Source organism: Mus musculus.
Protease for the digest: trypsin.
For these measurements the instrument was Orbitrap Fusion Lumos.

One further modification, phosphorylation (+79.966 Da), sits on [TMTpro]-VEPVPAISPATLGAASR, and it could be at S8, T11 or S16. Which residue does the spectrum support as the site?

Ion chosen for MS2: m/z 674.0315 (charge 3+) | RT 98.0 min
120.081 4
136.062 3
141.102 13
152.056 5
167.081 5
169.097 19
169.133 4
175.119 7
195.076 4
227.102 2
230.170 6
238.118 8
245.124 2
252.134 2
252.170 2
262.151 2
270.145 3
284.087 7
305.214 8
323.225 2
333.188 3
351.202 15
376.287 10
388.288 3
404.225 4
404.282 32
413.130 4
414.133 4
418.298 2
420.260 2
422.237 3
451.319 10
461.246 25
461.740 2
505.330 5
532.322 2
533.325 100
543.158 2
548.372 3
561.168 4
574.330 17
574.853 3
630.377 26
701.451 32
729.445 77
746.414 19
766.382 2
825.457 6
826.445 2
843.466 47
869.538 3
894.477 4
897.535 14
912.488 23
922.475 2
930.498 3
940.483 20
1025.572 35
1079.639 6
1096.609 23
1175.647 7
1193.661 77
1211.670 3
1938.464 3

S8 fits y9++ at 422.237, y8 at 746.414 and y9 at 843.466; the alternative, T11, fails to. When tested against y5 at 461.246, y8 at 746.414 and y9 at 843.466, the placement at S8 holds and the placement at S16 does not. S8 is the site: [TMTpro]-VEPVPAIS[Phospho]PATLGAASR.

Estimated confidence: 99%
Peak identities:
141.10 → int(PA-CO)
169.10 → int(PA)
175.12 → y1
227.10 → int(EP)
245.12 → y2-NH3
252.13 → int(PAT-H2O)
262.15 → y2
270.15 → int(PAT)
305.21 → cleaved tag
333.19 → y3
376.29 → a1
404.23 → y4
404.28 → b1
422.24 → y9++
461.25 → y5
505.33 → a2
533.33 → b2
574.33 → y6
630.38 → b3
701.45 → a4
729.45 → b4
746.41 → y8
825.46 → y9-H2O
826.45 → y9-NH3
843.47 → y9
869.54 → a6
897.54 → b6
912.49 → y10-H3PO4
1025.57 → y11-H3PO4
1079.64 → b8-H3PO4
1096.61 → y12-H3PO4
1193.66 → y13-H3PO4